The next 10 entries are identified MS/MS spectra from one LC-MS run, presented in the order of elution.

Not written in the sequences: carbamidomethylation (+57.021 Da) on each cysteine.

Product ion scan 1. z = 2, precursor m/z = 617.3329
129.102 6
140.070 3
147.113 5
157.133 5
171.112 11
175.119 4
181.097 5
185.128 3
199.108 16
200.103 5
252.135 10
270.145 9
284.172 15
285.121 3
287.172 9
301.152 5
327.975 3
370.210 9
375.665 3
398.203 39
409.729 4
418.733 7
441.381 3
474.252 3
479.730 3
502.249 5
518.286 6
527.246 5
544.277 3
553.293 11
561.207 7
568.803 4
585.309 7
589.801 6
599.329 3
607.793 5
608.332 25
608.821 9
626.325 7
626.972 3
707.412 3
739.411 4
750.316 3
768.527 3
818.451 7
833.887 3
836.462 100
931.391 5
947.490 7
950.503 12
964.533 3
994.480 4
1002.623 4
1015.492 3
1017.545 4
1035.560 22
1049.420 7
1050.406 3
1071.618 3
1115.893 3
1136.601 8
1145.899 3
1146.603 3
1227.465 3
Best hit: PTAQPIVQDHK - firm, 99%
Calculated mass: 1232.6513 Da
Bond coverage: 9 of 10
Peak assignments:
129.102 6 y1-H2O
140.070 3 ?
147.113 5 y1
157.133 5 ?
171.112 11 a2
175.119 4 ?
181.097 5 b2-H2O
185.128 3 ?
199.108 16 b2
200.103 5 internal-AQ
252.135 10 b3-H2O
270.145 9 b3
284.172 15 y2
285.121 3 ?
287.172 9 ?
301.152 5 internal-TAQ
327.975 3 ?
370.210 9 y6++
375.665 3 ?
398.203 39 b4
409.729 4 y7-H2O++
418.733 7 y7++
441.381 3 ?
474.252 3 y8-NH3++
479.730 3 ?
502.249 5 ?
518.286 6 y9++
527.246 5 ?
544.277 3 b10++
553.293 11 ?
561.207 7 ?
568.803 4 y10++
585.309 7 ?
589.801 6 ?
599.329 3 ?
607.793 5 ?
608.332 25 b6
608.821 9 p-NH3++
626.325 7 y5
626.972 3 ?
707.412 3 b7
739.411 4 y6
750.316 3 ?
768.527 3 ?
818.451 7 b8-NH3
833.887 3 ?
836.462 100 y7
931.391 5 ?
947.490 7 y8-NH3
950.503 12 b9
964.533 3 y8
994.480 4 ?
1002.623 4 ?
1015.492 3 ?
1017.545 4 y9-H2O
1035.560 22 y9
1049.420 7 ?
1050.406 3 ?
1071.618 3 ?
1115.893 3 ?
1136.601 8 y10
1145.899 3 ?
1146.603 3 ?
1227.465 3 ?

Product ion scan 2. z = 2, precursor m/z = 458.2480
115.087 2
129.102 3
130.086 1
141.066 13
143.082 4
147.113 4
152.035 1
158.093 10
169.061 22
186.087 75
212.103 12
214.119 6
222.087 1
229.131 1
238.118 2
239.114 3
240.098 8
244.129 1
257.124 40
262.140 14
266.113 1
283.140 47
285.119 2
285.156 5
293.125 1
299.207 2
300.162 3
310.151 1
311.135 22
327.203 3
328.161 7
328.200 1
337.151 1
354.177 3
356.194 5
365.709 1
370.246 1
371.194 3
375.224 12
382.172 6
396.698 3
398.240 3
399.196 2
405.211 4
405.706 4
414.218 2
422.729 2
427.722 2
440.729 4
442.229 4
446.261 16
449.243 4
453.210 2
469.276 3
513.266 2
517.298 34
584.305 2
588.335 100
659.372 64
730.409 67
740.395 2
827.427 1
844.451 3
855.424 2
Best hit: ANAAAAALDK - firm, 99%
Calculated mass: 914.4821 Da
Bond coverage: 9 of 9
Peak assignments:
115.087 2 internal-AA-CO
129.102 3 y1-H2O
130.086 1 y1-NH3
141.066 13 ?
143.082 4 internal-AA
147.113 4 y1
152.035 1 ?
158.093 10 a2
169.061 22 b2-NH3
186.087 75 b2
212.103 12 ?
214.119 6 internal-AAA
222.087 1 ?
229.131 1 a3
238.118 2 ?
239.114 3 b3-H2O
240.098 8 b3-NH3
244.129 1 y2-H2O
257.124 40 b3
262.140 14 y2
266.113 1 ?
283.140 47 ?
285.119 2 ?
285.156 5 internal-AAAA
293.125 1 ?
299.207 2 ?
300.162 3 ?
310.151 1 b4-H2O
311.135 22 b4-NH3
327.203 3 internal-AAAL
328.161 7 b4
328.200 1 ?
337.151 1 ?
354.177 3 ?
356.194 5 ?
365.709 1 y8++
370.246 1 ?
371.194 3 internal-AALD
375.224 12 y3
382.172 6 b5-NH3
396.698 3 ?
398.240 3 ?
399.196 2 b5
405.211 4 ?
405.706 4 ?
414.218 2 y9-NH3++
422.729 2 y9++
427.722 2 ?
440.729 4 ?
442.229 4 ?
446.261 16 y4
449.243 4 p-H2O++
453.210 2 b6-NH3
469.276 3 ?
513.266 2 ?
517.298 34 y5
584.305 2 ?
588.335 100 y6
659.372 64 y7
730.409 67 y8
740.395 2 ?
827.427 1 y9-NH3
844.451 3 y9
855.424 2 ?

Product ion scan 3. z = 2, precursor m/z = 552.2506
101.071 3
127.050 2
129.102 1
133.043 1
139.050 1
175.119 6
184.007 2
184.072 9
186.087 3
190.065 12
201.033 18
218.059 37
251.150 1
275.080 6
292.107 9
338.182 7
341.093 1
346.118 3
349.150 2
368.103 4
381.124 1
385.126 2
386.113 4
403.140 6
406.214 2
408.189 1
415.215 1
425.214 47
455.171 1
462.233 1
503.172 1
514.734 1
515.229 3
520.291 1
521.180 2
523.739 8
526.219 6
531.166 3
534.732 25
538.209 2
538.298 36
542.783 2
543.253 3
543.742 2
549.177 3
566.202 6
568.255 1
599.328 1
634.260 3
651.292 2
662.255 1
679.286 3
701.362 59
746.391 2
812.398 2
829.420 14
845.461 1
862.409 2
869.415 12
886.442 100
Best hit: GCGQYISYR - firm, 99%
Calculated mass: 1102.4866 Da
Bond coverage: 8 of 8
Peak assignments:
101.071 3 Q immonium
127.050 2 ?
129.102 1 ?
133.043 1 C(cam) immonium
139.050 1 ?
175.119 6 y1
184.007 2 ?
184.072 9 ?
186.087 3 internal-GQ
190.065 12 a2
201.033 18 ?
218.059 37 b2
251.150 1 ?
275.080 6 b3
292.107 9 ?
338.182 7 y2
341.093 1 ?
346.118 3 internal-CGQ
349.150 2 internal-GQY
368.103 4 ?
381.124 1 ?
385.126 2 b4-H2O
386.113 4 b4-NH3
403.140 6 b4
406.214 2 ?
408.189 1 y3-NH3
415.215 1 y6++
425.214 47 y3
455.171 1 ?
462.233 1 internal-GQYI
503.172 1 ?
514.734 1 y8-H2O++
515.229 3 y8-NH3++
520.291 1 y4-H2O
521.180 2 ?
523.739 8 y8++
526.219 6 ?
531.166 3 ?
534.732 25 ?
538.209 2 a5
538.298 36 y4
542.783 2 ?
543.253 3 ?
543.742 2 p-NH3++
549.177 3 b5-NH3
566.202 6 b5
568.255 1 ?
599.328 1 ?
634.260 3 ?
651.292 2 a6
662.255 1 b6-NH3
679.286 3 b6
701.362 59 y5
746.391 2 ?
812.398 2 y6-NH3
829.420 14 y6
845.461 1 ?
862.409 2 ?
869.415 12 y7-NH3
886.442 100 y7

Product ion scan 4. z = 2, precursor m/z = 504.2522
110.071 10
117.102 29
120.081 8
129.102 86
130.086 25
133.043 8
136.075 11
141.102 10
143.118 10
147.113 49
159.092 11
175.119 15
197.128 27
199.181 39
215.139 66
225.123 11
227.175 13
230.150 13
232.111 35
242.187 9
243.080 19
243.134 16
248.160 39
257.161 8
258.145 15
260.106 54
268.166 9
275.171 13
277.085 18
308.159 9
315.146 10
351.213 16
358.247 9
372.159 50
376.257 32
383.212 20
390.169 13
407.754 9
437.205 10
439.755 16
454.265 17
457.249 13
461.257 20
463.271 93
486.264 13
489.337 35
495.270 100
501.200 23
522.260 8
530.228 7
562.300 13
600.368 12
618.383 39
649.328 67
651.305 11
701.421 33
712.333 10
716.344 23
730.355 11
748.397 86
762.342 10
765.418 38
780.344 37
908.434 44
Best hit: VCVSTWQK - firm, 99%
Calculated mass: 1006.4906 Da
Bond coverage: 7 of 7
Peak assignments:
110.071 10 ?
117.102 29 ?
120.081 8 ?
129.102 86 y1-H2O
130.086 25 y1-NH3
133.043 8 C(cam) immonium
136.075 11 ?
141.102 10 ?
143.118 10 ?
147.113 49 y1
159.092 11 W immonium
175.119 15 ?
197.128 27 ?
199.181 39 ?
215.139 66 ?
225.123 11 ?
227.175 13 ?
230.150 13 ?
232.111 35 a2
242.187 9 ?
243.080 19 ?
243.134 16 ?
248.160 39 ?
257.161 8 y2-H2O
258.145 15 y2-NH3
260.106 54 b2
268.166 9 ?
275.171 13 y2
277.085 18 ?
308.159 9 ?
315.146 10 ?
351.213 16 ?
358.247 9 ?
372.159 50 ?
376.257 32 ?
383.212 20 ?
390.169 13 ?
407.754 9 ?
437.205 10 ?
439.755 16 ?
454.265 17 ?
457.249 13 ?
461.257 20 y3
463.271 93 ?
486.264 13 ?
489.337 35 ?
495.270 100 ?
501.200 23 ?
522.260 8 ?
530.228 7 ?
562.300 13 y4
600.368 12 ?
618.383 39 ?
649.328 67 y5
651.305 11 ?
701.421 33 ?
712.333 10 ?
716.344 23 ?
730.355 11 ?
748.397 86 y6
762.342 10 ?
765.418 38 ?
780.344 37 ?
908.434 44 y7

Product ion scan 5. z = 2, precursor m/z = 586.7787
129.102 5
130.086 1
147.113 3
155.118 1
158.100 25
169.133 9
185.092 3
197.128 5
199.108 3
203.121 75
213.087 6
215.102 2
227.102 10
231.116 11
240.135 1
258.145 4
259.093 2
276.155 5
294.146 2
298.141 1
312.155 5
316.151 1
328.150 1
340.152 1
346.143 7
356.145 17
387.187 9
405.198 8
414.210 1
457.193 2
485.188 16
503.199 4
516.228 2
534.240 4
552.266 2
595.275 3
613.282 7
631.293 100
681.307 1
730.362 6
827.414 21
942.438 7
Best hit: MVDPVPEEEK - firm, 99%
Calculated mass: 1171.5431 Da
Bond coverage: 8 of 9
Peak assignments:
129.102 5 y1-H2O
130.086 1 y1-NH3
147.113 3 y1
155.118 1 ?
158.100 25 ?
169.133 9 internal-PV-CO
185.092 3 internal-DP-CO
197.128 5 internal-PV
199.108 3 internal-PE-CO
203.121 75 a2
213.087 6 internal-DP
215.102 2 internal-VD
227.102 10 internal-PE
231.116 11 b2
240.135 1 ?
258.145 4 y2-H2O
259.093 2 internal-EE
276.155 5 y2
294.146 2 ?
298.141 1 ?
312.155 5 internal-VDP
316.151 1 y5++
328.150 1 ?
340.152 1 ?
346.143 7 b3
356.145 17 internal-PEE
387.187 9 y3-H2O
405.198 8 y3
414.210 1 y7++
457.193 2 ?
485.188 16 internal-PEEE
503.199 4 ?
516.228 2 y4-H2O
534.240 4 y4
552.266 2 internal-PVPEE
595.275 3 ?
613.282 7 y5-H2O
631.293 100 y5
681.307 1 internal-PVPEEE
730.362 6 y6
827.414 21 y7
942.438 7 y8

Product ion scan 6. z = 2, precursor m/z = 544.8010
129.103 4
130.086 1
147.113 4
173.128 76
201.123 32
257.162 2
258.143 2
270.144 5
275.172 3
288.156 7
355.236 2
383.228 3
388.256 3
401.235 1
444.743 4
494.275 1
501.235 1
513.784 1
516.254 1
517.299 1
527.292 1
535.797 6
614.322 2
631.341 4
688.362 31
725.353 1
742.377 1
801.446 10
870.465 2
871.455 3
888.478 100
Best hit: TVSLGNELQK - firm, 99%
Calculated mass: 1087.5873 Da
Bond coverage: 9 of 9
Peak assignments:
129.103 4 y1-H2O
130.086 1 y1-NH3
147.113 4 y1
173.128 76 a2
201.123 32 b2
257.162 2 y2-H2O
258.143 2 y2-NH3
270.144 5 b3-H2O
275.172 3 y2
288.156 7 b3
355.236 2 ?
383.228 3 b4-H2O
388.256 3 y3
401.235 1 b4
444.743 4 y8++
494.275 1 y9++
501.235 1 ?
513.784 1 ?
516.254 1 ?
517.299 1 y4
527.292 1 ?
535.797 6 p-H2O++
614.322 2 ?
631.341 4 y5
688.362 31 y6
725.353 1 ?
742.377 1 ?
801.446 10 y7
870.465 2 y8-H2O
871.455 3 y8-NH3
888.478 100 y8

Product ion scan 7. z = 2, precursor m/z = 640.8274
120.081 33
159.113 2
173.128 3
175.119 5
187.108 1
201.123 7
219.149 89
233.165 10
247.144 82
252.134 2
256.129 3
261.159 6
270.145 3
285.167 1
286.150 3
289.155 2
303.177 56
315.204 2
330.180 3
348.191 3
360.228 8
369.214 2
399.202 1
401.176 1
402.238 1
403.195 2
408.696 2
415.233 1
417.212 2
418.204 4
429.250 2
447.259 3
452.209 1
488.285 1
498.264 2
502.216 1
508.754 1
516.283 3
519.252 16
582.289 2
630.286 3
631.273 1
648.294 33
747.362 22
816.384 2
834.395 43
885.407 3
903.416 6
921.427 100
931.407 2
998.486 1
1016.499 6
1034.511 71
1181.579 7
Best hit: VFLSSVETDQR - firm, 99%
Calculated mass: 1279.6408 Da
Bond coverage: 10 of 10
Peak assignments:
120.081 33 F immonium
159.113 2 internal-SV-CO
173.128 3 internal-LS-CO
175.119 5 y1
187.108 1 internal-SV
201.123 7 internal-LS
219.149 89 a2
233.165 10 internal-FL-CO
247.144 82 b2
252.134 2 ?
256.129 3 ?
261.159 6 internal-FL
270.145 3 ?
285.167 1 y2-H2O
286.150 3 y2-NH3
289.155 2 ?
303.177 56 y2
315.204 2 ?
330.180 3 internal-FLS-H2O
348.191 3 internal-FLS
360.228 8 b3
369.214 2 ?
399.202 1 ?
401.176 1 y3-NH3
402.238 1 ?
403.195 2 ?
408.696 2 y7-H2O++
415.233 1 ?
417.212 2 ?
418.204 4 y3
429.250 2 b4-H2O
447.259 3 b4
452.209 1 y8-H2O++
488.285 1 ?
498.264 2 ?
502.216 1 ?
508.754 1 y9-H2O++
516.283 3 b5-H2O
519.252 16 y4
582.289 2 y10-H2O++
630.286 3 y5-H2O
631.273 1 y5-NH3
648.294 33 y5
747.362 22 y6
816.384 2 y7-H2O
834.395 43 y7
885.407 3 ?
903.416 6 y8-H2O
921.427 100 y8
931.407 2 ?
998.486 1 ?
1016.499 6 y9-H2O
1034.511 71 y9
1181.579 7 y10

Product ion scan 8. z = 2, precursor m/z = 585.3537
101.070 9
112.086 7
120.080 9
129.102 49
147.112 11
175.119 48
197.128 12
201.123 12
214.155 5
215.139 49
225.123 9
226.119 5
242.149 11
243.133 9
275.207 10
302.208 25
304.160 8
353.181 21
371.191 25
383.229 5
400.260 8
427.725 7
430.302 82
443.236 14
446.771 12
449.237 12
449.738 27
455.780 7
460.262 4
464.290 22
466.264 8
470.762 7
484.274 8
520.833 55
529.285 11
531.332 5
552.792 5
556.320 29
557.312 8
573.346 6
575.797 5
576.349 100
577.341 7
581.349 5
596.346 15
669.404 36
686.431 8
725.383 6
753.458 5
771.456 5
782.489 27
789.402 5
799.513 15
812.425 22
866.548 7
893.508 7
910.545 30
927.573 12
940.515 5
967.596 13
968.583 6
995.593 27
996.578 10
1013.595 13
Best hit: EIQLLLRER - firm, 99%
Calculated mass: 1168.6928 Da
Bond coverage: 8 of 8
Peak assignments:
101.070 9 Q immonium
112.086 7 R-NH3 immonium
120.080 9 ?
129.102 49 ?
147.112 11 ?
175.119 48 y1
197.128 12 ?
201.123 12 ?
214.155 5 internal-IQ-CO
215.139 49 a2
225.123 9 b2-H2O
226.119 5 ?
242.149 11 internal-IQ
243.133 9 b2
275.207 10 ?
302.208 25 ?
304.160 8 y2
353.181 21 b3-H2O
371.191 25 b3
383.229 5 ?
400.260 8 y6++
427.725 7 ?
430.302 82 ?
443.236 14 y3-NH3
446.771 12 ?
449.237 12 ?
449.738 27 ?
455.780 7 y7-NH3++
460.262 4 y3
464.290 22 y7++
466.264 8 b4-H2O
470.762 7 ?
484.274 8 b4
520.833 55 y8++
529.285 11 ?
531.332 5 ?
552.792 5 ?
556.320 29 y4-NH3
557.312 8 ?
573.346 6 y4
575.797 5 ?
576.349 100 p-H2O++
577.341 7 ?
581.349 5 ?
596.346 15 ?
669.404 36 y5-NH3
686.431 8 y5
725.383 6 ?
753.458 5 ?
771.456 5 ?
782.489 27 y6-NH3
789.402 5 ?
799.513 15 y6
812.425 22 ?
866.548 7 b7
893.508 7 ?
910.545 30 y7-NH3
927.573 12 y7
940.515 5 ?
967.596 13 a8
968.583 6 ?
995.593 27 b8
996.578 10 ?
1013.595 13 ?

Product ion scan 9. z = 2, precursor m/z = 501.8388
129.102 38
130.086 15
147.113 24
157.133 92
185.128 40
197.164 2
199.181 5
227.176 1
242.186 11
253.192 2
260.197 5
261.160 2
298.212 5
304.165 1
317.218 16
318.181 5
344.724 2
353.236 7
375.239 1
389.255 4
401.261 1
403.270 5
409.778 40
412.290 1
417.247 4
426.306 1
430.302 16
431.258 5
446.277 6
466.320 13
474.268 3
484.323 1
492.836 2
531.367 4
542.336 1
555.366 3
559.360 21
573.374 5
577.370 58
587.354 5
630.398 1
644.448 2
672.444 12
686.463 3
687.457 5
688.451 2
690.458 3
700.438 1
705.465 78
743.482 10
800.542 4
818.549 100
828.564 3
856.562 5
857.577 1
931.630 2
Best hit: AIIKFLGLK - firm, 99%
Calculated mass: 1001.6637 Da
Bond coverage: 8 of 8
Peak assignments:
129.102 38 y1-H2O
130.086 15 y1-NH3
147.113 24 y1
157.133 92 a2
185.128 40 b2
197.164 2 ?
199.181 5 internal-II-CO
227.176 1 internal-II
242.186 11 y2-H2O
253.192 2 ?
260.197 5 y2
261.160 2 internal-FL
298.212 5 b3
304.165 1 ?
317.218 16 y3
318.181 5 internal-FLG
344.724 2 y6-NH3++
353.236 7 y6++
375.239 1 ?
389.255 4 internal-IKF
401.261 1 y7-NH3++
403.270 5 ?
409.778 40 y7++
412.290 1 y4-H2O
417.247 4 ?
426.306 1 b4
430.302 16 y4
431.258 5 ?
446.277 6 internal-KFLG
466.320 13 y8++
474.268 3 ?
484.323 1 ?
492.836 2 p-H2O++
531.367 4 ?
542.336 1 ?
555.366 3 b5-H2O
559.360 21 ?
573.374 5 b5
577.370 58 y5
587.354 5 ?
630.398 1 ?
644.448 2 ?
672.444 12 ?
686.463 3 b6
687.457 5 ?
688.451 2 ?
690.458 3 ?
700.438 1 ?
705.465 78 y6
743.482 10 b7
800.542 4 ?
818.549 100 y7
828.564 3 a8
856.562 5 b8
857.577 1 ?
931.630 2 y8

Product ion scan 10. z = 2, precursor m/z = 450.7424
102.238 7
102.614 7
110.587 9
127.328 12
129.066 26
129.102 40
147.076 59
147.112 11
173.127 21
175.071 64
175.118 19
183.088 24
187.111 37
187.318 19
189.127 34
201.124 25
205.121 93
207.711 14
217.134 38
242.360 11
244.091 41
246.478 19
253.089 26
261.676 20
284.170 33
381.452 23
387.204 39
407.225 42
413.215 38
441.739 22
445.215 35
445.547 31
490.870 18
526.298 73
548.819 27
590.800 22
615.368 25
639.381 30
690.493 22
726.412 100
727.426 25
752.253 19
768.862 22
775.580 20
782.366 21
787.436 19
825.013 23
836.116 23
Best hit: SSSLIEHK - firm, 99%
Calculated mass: 899.4712 Da
Bond coverage: 7 of 7
Peak assignments:
102.238 7 ?
102.614 7 ?
110.587 9 ?
127.328 12 ?
129.066 26 ?
129.102 40 y1-H2O
147.076 59 a2
147.112 11 y1
173.127 21 ?
175.071 64 b2
175.118 19 ?
183.088 24 ?
187.111 37 ?
187.318 19 ?
189.127 34 ?
201.124 25 ?
205.121 93 ?
207.711 14 ?
217.134 38 ?
242.360 11 ?
244.091 41 b3-H2O
246.478 19 ?
253.089 26 ?
261.676 20 ?
284.170 33 y2
381.452 23 ?
387.204 39 ?
407.225 42 y7++
413.215 38 y3
441.739 22 p-H2O++
445.215 35 ?
445.547 31 ?
490.870 18 ?
526.298 73 y4
548.819 27 ?
590.800 22 ?
615.368 25 ?
639.381 30 y5
690.493 22 ?
726.412 100 y6
727.426 25 ?
752.253 19 ?
768.862 22 ?
775.580 20 ?
782.366 21 ?
787.436 19 ?
825.013 23 ?
836.116 23 ?

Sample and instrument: Fragmentation mode: HCD. No biological sample was used; the peptides were synthesised.